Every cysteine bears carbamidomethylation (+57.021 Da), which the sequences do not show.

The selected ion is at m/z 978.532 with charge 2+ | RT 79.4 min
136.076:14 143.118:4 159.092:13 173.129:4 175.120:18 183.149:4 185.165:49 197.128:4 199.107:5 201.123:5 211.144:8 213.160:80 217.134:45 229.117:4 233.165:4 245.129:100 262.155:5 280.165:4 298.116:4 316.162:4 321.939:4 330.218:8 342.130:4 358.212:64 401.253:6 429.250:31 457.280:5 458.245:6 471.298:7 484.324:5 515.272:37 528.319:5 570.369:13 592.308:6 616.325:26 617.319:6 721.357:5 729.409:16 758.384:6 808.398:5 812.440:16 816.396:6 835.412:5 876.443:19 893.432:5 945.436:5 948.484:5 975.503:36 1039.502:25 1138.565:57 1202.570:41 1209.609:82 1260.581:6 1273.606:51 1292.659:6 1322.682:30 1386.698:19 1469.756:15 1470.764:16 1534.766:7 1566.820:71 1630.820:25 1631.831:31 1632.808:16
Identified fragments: y1 +R (175.120), y3 +PW (458.245), y4 +G (515.272), y5 +T (616.325), y6 +I (729.409), y7 +M(+15.99) (876.443), y8 +Y (1039.502), y9 +Y (1202.570), y10 +A (1273.606), y11 +I (1386.698), y13 +PF (1630.820), b2 +VL (213.160), b5 +LPF (570.369), y7-CH4SO (812.440), y8-CH4SO (975.503), y9-CH4SO (1138.565), y10-CH4SO (1209.609), y12-CH4SO (1469.756), y12-H2O^2 (758.384), y13-CH4SO (1566.820), a2 (185.165), int(LPF) (358.212), int(PFIA) (429.250), int(LLPF) (471.298), imm. Y (136.076), imm. W (159.092), y12-CH4SO 13C (1470.764), y13 13C (1631.831)
Possible identities:
1. VLLPFIAYYM(+15.99)ITGPWR	99%
PTMs: oxidation on M10; Monoisotopic mass: 1955.0379 Da; Backbone bonds with an ion: 12 of 15; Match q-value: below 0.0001; From protein: General transcription factor 3C polypeptide 5 (GTF3C5, Q9Y5Q8); Residues: 282-297; Protein's organism: Homo sapiens; Order not shown by the fragments: V1-L2, P4-F5, P14-W15

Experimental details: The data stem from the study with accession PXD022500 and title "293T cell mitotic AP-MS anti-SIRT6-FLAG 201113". Sample from Homo sapiens. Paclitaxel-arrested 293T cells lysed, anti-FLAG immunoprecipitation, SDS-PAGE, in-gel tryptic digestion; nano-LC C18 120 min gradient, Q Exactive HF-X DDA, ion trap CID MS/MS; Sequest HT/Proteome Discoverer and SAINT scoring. Protease used: trypsin. MS2 fragmentation method: HCD.